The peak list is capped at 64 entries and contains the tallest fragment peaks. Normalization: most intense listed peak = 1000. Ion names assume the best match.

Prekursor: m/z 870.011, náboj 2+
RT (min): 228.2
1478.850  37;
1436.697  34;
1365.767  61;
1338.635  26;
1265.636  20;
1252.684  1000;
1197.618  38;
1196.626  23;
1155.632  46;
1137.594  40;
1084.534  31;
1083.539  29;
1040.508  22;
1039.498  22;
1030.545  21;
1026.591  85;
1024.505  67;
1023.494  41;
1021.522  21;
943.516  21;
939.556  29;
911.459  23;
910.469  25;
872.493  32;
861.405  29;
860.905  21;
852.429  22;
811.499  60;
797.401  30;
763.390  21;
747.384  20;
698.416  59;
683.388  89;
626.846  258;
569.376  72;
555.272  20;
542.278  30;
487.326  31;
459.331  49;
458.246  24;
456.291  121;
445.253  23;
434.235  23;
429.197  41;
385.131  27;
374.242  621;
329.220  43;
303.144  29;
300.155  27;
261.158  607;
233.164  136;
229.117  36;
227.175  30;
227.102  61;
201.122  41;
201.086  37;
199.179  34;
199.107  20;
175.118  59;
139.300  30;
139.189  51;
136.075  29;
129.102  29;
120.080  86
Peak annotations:
| m/z | ion |
|---|---|
| 175.118 | y(1) +R |
| 456.291 | y(4) +PLA |
| 569.376 | y(5) +L |
| 698.416 | y(6) +E |
| 811.499 | y(7) +L |
| 939.556 | y(8) +Q |
| 1026.591 | y(9) +S |
| 1155.632 | y(10) +E |
| 1252.684 | y(11) +P |
| 626.846 | y(11)(2+) |
| 1365.767 | y(12) +L |
| 683.388 | y(12)(2+) |
| 1478.850 | y(13) +L |
| 261.158 | b(2) +IF |
| 374.242 | b(3) +L |
| 487.326 | b(4) +L |
| 233.164 | a(2) |
| 459.331 | a(4) |
| 199.107 | int PE-CO |
| 199.179 | int LL-CO |
| 227.102 | int PE |
| 227.175 | int LL |
| 555.272 | int PESQL |
| 120.080 | immonium F |
Best candidate: IFLLPESQLELPLAR
Confidence: secure
Modified residues: none
Explained intensity: 75%
Backbone bonds with an ion: 11 of 14
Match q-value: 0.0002
Measured neutral mass: 1738.007 Da
Order not shown by the fragments: I1-F2, P12-A14

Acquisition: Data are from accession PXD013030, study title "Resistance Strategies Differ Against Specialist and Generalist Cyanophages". Experimental condition: organism: Synechococcus; treatment: cyanophage infection. Proteins were proteolysed with trypsin. Acquisition details: instrument Q Exactive, fragmentation HCD.